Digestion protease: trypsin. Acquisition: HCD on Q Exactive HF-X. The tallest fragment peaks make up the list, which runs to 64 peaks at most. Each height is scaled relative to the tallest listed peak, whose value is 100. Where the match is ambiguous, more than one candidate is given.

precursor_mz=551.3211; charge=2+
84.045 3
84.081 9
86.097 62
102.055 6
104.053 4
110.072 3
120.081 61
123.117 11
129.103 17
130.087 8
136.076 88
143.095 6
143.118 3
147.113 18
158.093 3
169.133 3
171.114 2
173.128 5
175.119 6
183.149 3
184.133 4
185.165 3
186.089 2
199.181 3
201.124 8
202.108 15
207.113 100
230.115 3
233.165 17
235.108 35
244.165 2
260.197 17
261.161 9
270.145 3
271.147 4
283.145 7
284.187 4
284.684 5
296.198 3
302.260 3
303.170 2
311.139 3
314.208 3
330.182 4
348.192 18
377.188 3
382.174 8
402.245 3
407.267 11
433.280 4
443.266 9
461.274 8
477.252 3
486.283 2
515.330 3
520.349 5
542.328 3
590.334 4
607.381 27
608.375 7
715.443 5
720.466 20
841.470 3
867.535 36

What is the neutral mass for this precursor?
1100.628 Da; that is (m/z − 1.00728) times 2.

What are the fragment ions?
- 147.11: y1
- 260.20: y2
- 407.27: y3
- 520.35: y4
- 607.38: y5
- 720.47: y6
- 867.54: y7
- 235.11: b2
- 382.17: b3
- 129.10: y1-18
- 130.09: y1-17
- 477.25: b4-18
- 207.11: a2
- 173.13: internal LS-28
- 201.12: internal LS
- 233.17: internal FL-28
- 261.16: internal FL
- 283.15: internal YF-28
- 296.20: internal LSL-18
- 311.14: internal YF
- 314.21: internal LSL
- 330.18: internal FLS-18
- 348.19: internal FLS
- 461.27: internal FLSL
- 84.08: imm K-17
- 86.10: imm L/I
- 120.08: imm F
- 136.08: imm Y

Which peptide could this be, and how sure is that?
AYFLSLFLK (99%)

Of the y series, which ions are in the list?
y1, y2, y3, y4, y5, y6 and y7.

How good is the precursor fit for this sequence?
The calculated m/z equals 551.3208; accordingly, the error equals +0.6 ppm.

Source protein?
GPA1, alpha subunit of a heterotrimeric G protein (GPA1, D7FP05), residues 302 to 310.

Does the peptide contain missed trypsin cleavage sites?
No site was missed.